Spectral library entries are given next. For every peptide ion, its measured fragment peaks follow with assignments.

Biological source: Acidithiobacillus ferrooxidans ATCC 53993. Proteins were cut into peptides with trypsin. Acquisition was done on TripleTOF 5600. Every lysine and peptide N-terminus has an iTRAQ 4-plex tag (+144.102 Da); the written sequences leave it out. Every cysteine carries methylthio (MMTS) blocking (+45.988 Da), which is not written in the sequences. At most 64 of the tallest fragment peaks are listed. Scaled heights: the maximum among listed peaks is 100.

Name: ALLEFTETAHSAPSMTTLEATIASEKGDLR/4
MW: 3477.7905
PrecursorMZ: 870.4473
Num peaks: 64
110.0735 40 Imm-H
145.1117 18
175.1170 19 y1
185.1074 20
216.1456 30 b1
288.2052 100 y2
291.2096 21
314.1563 17
316.1465 16
329.2314 51 b2
414.3102 24 a3
442.3109 52 b3
443.3085 17
518.2621 15
543.3480 21
545.2893 16
559.2767 17
571.3474 81 b4
574.3064 16
631.3470 15
643.3488 19
661.3276 32
690.4201 16 a5
715.4210 19 y5-NH3
718.4207 58 b5
728.3903 16
730.3815 20
732.3584 15
733.4035 23
775.4426 21
792.4247 19
801.4595 40 b6-H2O
819.4553 26 b6
845.4212 22
863.4686 27
885.4255 17
930.4746 43
946.4596 17
948.5088 75 b7
958.4739 31
984.5237 15
1002.5048 19
1012.5334 16
1014.5300 20 b18-H2O++
1017.5252 22
1019.5406 65 y8
1031.5372 54 b8-H2O
1049.5491 27 b8
1102.5590 54 y20-H2O++
1132.6262 45 y9
1233.6935 49 y10
1304.7347 46 y11
1305.7063 24
1326.6923 22 b11-H2O
1343.7709 18
1344.6808 31 b11
1345.7104 18
1397.7334 28 b12-H2O
1415.7273 21 b12
1433.7573 59 y12
1546.8364 33 y13
1596.8239 22
1647.8918 28 y14
1748.9252 20 y15
Reliability: 0.99